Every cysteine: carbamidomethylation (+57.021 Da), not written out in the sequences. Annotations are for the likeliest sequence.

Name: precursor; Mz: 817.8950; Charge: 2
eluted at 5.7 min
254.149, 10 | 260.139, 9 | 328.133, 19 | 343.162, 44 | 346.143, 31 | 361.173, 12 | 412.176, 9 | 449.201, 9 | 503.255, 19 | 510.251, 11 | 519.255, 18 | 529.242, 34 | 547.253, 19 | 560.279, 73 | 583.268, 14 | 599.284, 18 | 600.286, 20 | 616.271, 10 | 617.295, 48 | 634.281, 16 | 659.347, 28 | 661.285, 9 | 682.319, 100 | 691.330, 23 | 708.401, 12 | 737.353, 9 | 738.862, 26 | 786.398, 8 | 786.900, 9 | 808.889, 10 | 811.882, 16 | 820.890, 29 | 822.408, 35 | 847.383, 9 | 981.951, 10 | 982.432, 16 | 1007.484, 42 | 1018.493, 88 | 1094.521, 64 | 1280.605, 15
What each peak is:
682.319	y12^2
1018.493	y9
617.295	b6
343.162	internal DQV
346.143	internal PTM[+15.9949]
738.862	y13^2
328.133	internal PTM[+15.9949]-H2O
599.284	b6-H2O
583.268	y10^2
254.149	b3-H2O
808.889	parent-H2O^2
737.353	y6
What it could be: {"ASLPTM[+15.9949]PPSGYDQVR": "probable, 90%"}
Molecular formula: C70H111N19O24S
Bond coverage: 5 of 14
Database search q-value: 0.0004
Measured neutral mass: 1633.775 Da
Termini: one end was not made by the enzyme

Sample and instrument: The sample under study is from Acetivibrio thermocellus DSM 2360. Sample conditions: strain: DSM 2360; material: secretome; medium: MTC medium with cellobiose. Cleaved with trypsin. MS instrument: timsTOF HT.